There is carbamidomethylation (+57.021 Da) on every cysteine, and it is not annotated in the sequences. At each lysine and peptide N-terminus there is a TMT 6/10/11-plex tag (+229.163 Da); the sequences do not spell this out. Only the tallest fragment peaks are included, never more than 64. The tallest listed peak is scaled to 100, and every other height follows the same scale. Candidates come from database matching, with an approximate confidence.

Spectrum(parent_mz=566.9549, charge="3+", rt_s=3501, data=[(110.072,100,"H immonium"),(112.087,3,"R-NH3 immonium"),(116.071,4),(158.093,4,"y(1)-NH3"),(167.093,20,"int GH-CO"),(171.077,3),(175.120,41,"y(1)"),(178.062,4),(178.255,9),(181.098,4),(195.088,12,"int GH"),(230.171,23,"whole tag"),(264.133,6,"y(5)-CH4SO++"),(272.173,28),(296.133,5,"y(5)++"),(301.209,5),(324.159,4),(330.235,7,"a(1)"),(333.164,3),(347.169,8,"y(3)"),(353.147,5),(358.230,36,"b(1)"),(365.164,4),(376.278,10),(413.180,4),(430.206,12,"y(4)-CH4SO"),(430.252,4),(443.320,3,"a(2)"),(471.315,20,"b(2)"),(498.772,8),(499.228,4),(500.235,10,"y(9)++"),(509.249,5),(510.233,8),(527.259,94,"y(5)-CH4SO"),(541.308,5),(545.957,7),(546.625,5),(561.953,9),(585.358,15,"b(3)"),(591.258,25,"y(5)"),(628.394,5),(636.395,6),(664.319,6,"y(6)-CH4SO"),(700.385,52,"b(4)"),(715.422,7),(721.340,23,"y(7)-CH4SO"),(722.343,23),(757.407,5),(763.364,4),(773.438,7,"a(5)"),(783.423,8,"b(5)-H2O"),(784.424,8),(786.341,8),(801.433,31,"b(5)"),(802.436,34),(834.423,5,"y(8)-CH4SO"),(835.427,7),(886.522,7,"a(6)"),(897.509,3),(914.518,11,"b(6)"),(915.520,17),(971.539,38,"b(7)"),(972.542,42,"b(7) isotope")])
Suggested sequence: QLNDTLGHPM[+15.9949]GDR 99%
PTMs: oxidation on M10
Molecular formula: C67[13C]4H116N21[15N]O24S
Error: +4.2 ppm
Bonds covered: 10 of 12
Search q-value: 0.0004
Protein's organism: Desulfitobacterium hafniense
Neutral mass: 1697.843 Da
Residues the ladder does not order: P9-M10, G11-D12

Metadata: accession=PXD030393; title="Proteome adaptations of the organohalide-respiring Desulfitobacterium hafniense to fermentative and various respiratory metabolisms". Source organism: Desulfitobacterium hafniense DCB-2. Digestion: trypsin. The measurements used Orbitrap Fusion Lumos as the mass spectrometer and HCD for fragmentation.